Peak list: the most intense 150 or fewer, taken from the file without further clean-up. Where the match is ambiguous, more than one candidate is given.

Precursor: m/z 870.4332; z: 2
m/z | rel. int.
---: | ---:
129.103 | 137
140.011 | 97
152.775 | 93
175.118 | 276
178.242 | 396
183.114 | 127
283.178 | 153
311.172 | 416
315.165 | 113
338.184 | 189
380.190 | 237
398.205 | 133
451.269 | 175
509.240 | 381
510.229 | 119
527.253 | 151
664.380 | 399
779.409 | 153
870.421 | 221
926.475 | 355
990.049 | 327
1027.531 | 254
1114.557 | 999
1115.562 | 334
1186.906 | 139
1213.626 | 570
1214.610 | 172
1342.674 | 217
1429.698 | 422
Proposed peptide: [Delta:H(2)C(2)]-VGQSEVSTFDNVIYR
Certainty: 90%
Alternatives: none in contention
Mods: an acetaldehyde adduct on the N-terminus
Precursor mass error: -0.4 ppm
Matched intensity: 78%
Source protein: Vitellogenin-3 (vit-3, Q9N4J2)
Position in protein: 1310-1324
Species: Caenorhabditis elegans
Measured neutral mass: 1738.852 Da
Residues the ladder does not order: V1-G2, N11-V12
Labelled peaks:
y1: 175.118
b2: 183.114
a3: 283.178
b3: 311.172
y2: 338.184
b4-H2O: 380.190
b4: 398.205
y3: 451.269
b5-H2O: 509.240
b5-NH3: 510.229
b5: 527.253
y5: 664.380
y6: 779.409
y7: 926.475
y8: 1027.531
y9: 1114.557
y9 M+1: 1115.562
y10: 1213.626
y11: 1342.674
y12: 1429.698

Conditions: This sample is of Caenorhabditis elegans origin. The study asks how two protective Pseudomonas isolates from the natural C. elegans microbiota change the host proteome. Wild-type worms were raised on peptone-free medium plates with lawns of P. lurida MYb11, P. fluorescens MYb115 or the control E. coli OP50, and were harvested as young adults, with four biological replicates per diet. Peptides were generated by digestion with trypsin. Spectra were acquired by HCD fragmentation; the instrument was Orbitrap Fusion Lumos.